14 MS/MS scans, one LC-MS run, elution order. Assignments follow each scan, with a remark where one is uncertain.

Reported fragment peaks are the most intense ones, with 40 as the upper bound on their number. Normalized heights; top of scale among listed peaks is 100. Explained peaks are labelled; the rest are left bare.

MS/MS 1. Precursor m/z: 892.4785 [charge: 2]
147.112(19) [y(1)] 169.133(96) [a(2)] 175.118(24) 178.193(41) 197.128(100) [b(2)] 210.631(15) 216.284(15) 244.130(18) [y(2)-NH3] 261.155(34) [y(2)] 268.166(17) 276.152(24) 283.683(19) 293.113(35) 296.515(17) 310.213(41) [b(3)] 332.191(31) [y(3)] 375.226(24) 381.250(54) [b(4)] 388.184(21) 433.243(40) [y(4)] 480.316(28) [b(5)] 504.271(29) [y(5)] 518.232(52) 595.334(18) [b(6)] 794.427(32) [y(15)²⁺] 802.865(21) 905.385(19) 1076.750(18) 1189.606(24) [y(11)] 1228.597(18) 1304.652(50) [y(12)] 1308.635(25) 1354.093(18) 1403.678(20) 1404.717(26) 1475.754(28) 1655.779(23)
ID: PVIAVDSDKNQLATANK
Reliability: firm, 99%
Modified residues: none | Theoretical neutral mass: 1782.9476 Da | Measured neutral mass: 1782.942 Da | Order not shown by the fragments: P1-V2, S7-L12

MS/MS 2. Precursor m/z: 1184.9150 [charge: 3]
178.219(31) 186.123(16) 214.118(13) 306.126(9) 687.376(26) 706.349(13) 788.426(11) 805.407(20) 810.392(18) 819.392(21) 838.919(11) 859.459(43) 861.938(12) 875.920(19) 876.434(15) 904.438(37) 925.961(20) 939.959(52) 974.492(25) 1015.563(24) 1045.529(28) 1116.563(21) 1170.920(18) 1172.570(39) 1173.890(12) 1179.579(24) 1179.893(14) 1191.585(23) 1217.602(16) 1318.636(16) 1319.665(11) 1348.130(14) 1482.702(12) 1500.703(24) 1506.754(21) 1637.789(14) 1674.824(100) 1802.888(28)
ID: not identified
Measured neutral mass: 3551.723 Da

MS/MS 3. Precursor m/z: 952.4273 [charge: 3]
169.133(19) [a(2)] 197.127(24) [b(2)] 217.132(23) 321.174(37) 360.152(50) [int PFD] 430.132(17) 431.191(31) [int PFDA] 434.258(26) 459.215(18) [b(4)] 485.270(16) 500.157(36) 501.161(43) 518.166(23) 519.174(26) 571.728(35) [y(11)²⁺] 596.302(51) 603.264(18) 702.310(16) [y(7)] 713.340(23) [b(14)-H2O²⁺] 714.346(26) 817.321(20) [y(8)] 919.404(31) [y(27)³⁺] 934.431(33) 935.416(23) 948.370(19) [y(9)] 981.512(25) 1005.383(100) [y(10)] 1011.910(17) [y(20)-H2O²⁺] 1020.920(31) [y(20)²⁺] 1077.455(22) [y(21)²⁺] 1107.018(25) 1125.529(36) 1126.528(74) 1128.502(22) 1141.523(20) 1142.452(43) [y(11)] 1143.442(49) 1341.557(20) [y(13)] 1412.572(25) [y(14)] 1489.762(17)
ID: VPFDAATLHTSTAMAAQHGMDD[Dehydrated]DGTGQK
Reliability: speculative, 15%
Lower-ranked matches: VPFDAATLHTSTAMAAQHGMDDD[Dehydrated]GTGQK (speculative, 15%); VPFDAATLHTSTAMAAQHGMDDDGT[Dehydrated]GQK (speculative, 5%)
Positional isomers that this scan does not fully resolve.
Measured neutral mass: 2854.260 Da

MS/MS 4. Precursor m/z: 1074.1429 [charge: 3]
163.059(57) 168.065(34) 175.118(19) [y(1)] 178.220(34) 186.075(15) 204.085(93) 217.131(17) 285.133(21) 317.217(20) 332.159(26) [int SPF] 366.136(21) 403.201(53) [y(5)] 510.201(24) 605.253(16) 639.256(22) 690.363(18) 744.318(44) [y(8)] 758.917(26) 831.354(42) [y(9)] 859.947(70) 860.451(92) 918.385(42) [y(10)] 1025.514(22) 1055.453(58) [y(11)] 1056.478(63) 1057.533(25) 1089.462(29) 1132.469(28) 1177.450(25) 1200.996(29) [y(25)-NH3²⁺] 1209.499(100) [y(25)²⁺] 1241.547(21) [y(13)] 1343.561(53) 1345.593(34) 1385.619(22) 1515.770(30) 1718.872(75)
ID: AAQSPFSIPNSSSGPYGSQDSVHSSPEDGGGGR as its M+1 isotope
Reliability: good, 90%
Modified residues: none | Theoretical neutral mass: 3218.4137 Da | Measured neutral mass: 3219.407 Da (M+1 peak) | Order not shown by the fragments: A1-I8, P9-D20, S21-V22, P26-D28

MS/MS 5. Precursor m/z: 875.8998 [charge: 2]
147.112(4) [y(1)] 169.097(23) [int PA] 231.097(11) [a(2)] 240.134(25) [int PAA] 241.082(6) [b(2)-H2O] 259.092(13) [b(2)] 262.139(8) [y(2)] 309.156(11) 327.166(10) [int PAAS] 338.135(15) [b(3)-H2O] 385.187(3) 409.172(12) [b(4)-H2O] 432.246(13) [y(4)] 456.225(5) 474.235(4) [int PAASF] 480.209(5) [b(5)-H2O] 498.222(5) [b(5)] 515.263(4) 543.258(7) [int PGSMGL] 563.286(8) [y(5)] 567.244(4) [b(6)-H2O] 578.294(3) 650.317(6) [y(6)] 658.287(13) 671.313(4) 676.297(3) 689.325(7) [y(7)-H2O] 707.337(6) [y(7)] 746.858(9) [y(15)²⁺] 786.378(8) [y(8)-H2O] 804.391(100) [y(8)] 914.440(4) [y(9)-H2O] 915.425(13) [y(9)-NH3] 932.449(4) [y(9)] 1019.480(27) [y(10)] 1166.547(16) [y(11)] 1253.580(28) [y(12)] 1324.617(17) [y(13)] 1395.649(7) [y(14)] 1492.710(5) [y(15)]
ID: EEPAASFSQPGSMGLDK
Reliability: firm, 99%
Modified residues: none | Theoretical neutral mass: 1749.7880 Da | Measured neutral mass: 1749.785 Da | Order not shown by the fragments: G14-L15

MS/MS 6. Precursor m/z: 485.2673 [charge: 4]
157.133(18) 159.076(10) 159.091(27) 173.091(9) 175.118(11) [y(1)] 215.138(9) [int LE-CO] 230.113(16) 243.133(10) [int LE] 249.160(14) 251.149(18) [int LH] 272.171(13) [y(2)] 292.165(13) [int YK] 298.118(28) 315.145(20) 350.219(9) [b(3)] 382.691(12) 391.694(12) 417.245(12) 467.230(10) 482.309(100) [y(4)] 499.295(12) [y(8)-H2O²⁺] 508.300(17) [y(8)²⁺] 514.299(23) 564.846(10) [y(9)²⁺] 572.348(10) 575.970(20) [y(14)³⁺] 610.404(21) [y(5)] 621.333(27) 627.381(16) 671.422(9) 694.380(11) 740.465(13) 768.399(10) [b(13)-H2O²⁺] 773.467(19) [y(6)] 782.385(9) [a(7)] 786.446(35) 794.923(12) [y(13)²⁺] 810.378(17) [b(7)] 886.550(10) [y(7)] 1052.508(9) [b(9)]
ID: VLHGEQ[Ammonia-loss]YLELYKPLPR
Reliability: fair, 70%
Measured neutral mass: 1937.040 Da

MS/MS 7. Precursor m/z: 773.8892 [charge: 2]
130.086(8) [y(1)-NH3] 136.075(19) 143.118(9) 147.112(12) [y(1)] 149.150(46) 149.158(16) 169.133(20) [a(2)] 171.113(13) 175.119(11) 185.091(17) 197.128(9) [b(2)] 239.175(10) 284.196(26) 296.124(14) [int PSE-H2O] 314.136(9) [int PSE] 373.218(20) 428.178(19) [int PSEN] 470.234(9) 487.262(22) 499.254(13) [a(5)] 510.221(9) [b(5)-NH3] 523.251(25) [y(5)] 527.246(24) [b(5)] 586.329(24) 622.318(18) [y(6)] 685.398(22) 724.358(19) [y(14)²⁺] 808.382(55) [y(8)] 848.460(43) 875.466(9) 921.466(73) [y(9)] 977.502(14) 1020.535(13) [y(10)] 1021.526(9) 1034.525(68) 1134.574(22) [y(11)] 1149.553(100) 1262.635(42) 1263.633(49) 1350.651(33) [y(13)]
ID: VPSENVLGEVGS[Formyl]GFK
Reliability: good, 85%
Modified residues: formylation on S12 | Theoretical neutral mass: 1545.7675 Da | Measured neutral mass: 1545.764 Da | Order not shown by the fragments: S3-E4, G8-E9, G11-F14

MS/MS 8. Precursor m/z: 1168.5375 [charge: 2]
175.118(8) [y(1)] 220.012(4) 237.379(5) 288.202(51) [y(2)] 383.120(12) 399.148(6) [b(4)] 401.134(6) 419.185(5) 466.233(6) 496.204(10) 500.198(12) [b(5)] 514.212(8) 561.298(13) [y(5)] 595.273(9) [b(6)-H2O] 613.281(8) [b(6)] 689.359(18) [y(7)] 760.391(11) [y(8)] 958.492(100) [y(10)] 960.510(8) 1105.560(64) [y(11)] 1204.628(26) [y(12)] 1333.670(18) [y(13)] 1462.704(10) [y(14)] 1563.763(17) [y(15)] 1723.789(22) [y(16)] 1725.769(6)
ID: VDSD[Dehydrated]TLC[Carbamidomethyl]TEEVFPTAGAGTDLR
Reliability: speculative, 35%
Lower-ranked matches: VD[Dehydrated]SDTLC[Carbamidomethyl]TEEVFPTAGAGTDLR (speculative, 35%); VDS[Dehydrated]DTLC[Carbamidomethyl]TEEVFPTAGAGTDLR (speculative, 10%); VDSDT[Dehydrated]LC[Carbamidomethyl]TEEVFPTAGAGTDLR (speculative, 10%)
Positional isomers that this scan does not fully resolve.
Measured neutral mass: 2335.060 Da

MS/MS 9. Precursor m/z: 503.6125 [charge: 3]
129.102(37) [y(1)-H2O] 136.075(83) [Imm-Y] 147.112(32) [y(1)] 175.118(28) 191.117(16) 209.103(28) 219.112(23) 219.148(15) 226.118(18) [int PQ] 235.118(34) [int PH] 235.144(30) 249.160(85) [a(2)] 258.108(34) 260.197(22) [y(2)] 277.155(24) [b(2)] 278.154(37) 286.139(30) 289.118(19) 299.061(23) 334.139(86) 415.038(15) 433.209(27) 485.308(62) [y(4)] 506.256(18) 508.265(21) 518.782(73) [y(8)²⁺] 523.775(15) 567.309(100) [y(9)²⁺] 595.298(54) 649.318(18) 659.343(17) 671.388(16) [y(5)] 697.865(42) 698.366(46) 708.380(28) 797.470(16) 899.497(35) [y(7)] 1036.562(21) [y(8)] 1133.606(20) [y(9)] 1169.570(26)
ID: LYVPHS[Formyl]LWPQIK
Reliability: good, 90%
Modified residues: formylation on S6 | Theoretical neutral mass: 1507.8187 Da | Measured neutral mass: 1507.816 Da | Order not shown by the fragments: L1-Y2, S6-L7, P9-Q10

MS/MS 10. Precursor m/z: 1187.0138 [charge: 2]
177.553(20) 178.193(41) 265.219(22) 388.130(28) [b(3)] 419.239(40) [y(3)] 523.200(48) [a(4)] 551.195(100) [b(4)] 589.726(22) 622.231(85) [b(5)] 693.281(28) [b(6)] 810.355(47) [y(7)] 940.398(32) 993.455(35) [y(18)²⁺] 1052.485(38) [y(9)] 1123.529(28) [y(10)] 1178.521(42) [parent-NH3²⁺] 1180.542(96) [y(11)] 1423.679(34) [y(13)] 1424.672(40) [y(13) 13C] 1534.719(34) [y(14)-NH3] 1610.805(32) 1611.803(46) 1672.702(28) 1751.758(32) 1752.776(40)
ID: C[Pyro-carbamidomethyl]PFYAAEQDKGALEGSSC[Carbamidomethyl]PFR
Reliability: fair, 70%
Measured neutral mass: 2372.013 Da

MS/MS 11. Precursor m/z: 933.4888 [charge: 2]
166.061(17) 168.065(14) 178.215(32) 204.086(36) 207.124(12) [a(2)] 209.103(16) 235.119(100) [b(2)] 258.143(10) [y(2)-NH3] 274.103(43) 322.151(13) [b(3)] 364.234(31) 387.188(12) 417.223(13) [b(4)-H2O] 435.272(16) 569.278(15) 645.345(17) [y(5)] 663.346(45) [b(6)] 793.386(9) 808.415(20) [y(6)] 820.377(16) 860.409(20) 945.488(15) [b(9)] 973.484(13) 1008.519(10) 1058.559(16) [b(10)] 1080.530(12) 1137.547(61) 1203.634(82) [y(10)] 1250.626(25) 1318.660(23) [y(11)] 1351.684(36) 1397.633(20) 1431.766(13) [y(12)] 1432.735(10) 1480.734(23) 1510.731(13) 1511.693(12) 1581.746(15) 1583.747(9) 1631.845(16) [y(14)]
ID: PHSLLDPNAIYQELQK
Reliability: firm, 99%
Modified residues: none | Theoretical neutral mass: 1864.9683 Da | Measured neutral mass: 1864.963 Da | Order not shown by the fragments: P1-H2, P7-A9, Q12-K16

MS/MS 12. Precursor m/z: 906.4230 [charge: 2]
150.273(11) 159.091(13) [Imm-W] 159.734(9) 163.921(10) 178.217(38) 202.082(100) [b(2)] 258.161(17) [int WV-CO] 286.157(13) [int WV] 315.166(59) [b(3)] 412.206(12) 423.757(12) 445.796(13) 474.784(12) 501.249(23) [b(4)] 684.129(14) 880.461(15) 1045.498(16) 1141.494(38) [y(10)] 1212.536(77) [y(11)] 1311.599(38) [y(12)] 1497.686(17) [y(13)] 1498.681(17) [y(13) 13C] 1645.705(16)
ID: SNIWVAGDAAC[Carbamidomethyl]FYD[Dehydrated]IK
Reliability: speculative, 20%
Lower-ranked matches: SNIWVAGD[Dehydrated]AAC[Carbamidomethyl]FYDIK (speculative, 20%)
Positional isomers that this scan does not fully resolve.
Measured neutral mass: 1810.831 Da

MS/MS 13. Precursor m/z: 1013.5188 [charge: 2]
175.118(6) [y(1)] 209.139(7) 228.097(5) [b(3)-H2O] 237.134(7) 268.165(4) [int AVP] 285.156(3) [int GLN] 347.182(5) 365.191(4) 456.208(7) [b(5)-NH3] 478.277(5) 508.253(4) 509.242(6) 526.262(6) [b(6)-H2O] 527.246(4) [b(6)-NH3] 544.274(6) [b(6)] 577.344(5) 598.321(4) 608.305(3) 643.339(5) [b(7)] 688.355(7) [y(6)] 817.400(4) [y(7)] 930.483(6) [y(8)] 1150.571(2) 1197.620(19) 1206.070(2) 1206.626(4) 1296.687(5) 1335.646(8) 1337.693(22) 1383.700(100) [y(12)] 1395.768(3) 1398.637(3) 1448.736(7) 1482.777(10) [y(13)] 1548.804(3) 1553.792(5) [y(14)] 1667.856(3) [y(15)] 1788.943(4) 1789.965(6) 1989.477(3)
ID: STGLNAVPS[Formyl]QILEGQWAAR
Reliability: speculative, 35%
Measured neutral mass: 2025.023 Da

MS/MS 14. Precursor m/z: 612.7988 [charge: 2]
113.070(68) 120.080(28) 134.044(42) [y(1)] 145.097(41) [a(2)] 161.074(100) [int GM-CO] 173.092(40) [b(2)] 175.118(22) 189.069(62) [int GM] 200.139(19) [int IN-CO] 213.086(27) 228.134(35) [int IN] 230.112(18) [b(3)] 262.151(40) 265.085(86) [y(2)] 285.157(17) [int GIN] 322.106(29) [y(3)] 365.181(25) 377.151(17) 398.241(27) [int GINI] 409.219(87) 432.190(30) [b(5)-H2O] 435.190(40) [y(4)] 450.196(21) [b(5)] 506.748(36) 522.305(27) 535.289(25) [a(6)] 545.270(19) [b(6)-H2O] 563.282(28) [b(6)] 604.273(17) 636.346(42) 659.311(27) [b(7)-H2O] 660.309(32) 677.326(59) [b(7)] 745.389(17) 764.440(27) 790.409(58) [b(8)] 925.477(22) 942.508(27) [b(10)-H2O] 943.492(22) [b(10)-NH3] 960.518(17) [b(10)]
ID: TAGYGINILGMD
Reliability: firm, 99%
Modified residues: none | Theoretical neutral mass: 1223.5856 Da | Measured neutral mass: 1223.583 Da | Order not shown by the fragments: T1-A2, Y4-G5

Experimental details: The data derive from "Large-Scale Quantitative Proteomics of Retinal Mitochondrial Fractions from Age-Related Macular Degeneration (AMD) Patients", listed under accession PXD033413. Organism(s): Homo sapiens. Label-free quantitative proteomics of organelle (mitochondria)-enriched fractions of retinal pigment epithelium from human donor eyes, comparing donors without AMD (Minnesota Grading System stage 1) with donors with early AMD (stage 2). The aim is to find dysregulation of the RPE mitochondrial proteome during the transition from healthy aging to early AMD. The sample: material: retinal pigment epithelium, organelle-enriched fraction; clinical group: no AMD (Minnesota Grading System stage 1). Peptides were produced with trypsin as the protease. Instrument of acquisition: Orbitrap Fusion Lumos.